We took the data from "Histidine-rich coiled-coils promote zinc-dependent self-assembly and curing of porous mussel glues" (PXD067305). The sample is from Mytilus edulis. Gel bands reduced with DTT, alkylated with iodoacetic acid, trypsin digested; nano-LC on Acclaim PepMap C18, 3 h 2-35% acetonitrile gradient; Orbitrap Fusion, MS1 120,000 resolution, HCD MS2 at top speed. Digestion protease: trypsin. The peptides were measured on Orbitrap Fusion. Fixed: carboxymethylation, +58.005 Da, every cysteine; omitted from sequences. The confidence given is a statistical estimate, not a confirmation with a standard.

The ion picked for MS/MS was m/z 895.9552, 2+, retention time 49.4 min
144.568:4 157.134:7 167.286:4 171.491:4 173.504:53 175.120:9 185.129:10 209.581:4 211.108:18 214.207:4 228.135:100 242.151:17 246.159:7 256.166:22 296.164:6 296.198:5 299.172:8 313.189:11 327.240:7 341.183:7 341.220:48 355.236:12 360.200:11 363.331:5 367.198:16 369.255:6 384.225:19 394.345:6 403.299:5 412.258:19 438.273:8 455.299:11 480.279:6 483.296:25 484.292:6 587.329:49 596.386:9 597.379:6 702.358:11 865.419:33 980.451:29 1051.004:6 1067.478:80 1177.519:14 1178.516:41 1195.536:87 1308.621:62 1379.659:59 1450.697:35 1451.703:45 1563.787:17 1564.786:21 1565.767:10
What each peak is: 157.13: int LA-CO, 175.12: y1, 185.13: int LA, 211.11: b2-NH3, 228.14: b2, 242.15: int QL, 246.16: y2, 256.17: int LAA, 299.17: int LNA, 313.19: int QLA, 341.22: b3, 360.20: y3, 369.26: int LAAI, 384.23: int QLAA, 412.26: b4, 455.30: a5, 483.30: b5, 587.33: y5, 596.39: b6, 702.36: y6, 865.42: y7, 980.45: y8, 1067.48: y9, 1177.52: y10-H2O, 1178.52: y10-NH3, 1195.54: y10, 1308.62: y11, 1379.66: y12, 1450.70: y13, 1451.70: y13 isotope, 1563.79: y14, 1564.79: y14 isotope
Suggested sequence: VQLAAIQSDYDNLNAR
Estimated probability: 0.99
Could also be: none found
Modified residues: none
Monoisotopic mass: 1789.8959 Da
Precursor error: -0.0 ppm
Share of listed intensity explained: 84%
Cleavages seen: 13 of 15
Measured neutral mass: 1789.896 Da
Order taken from the database: V1-Q2, N12-L13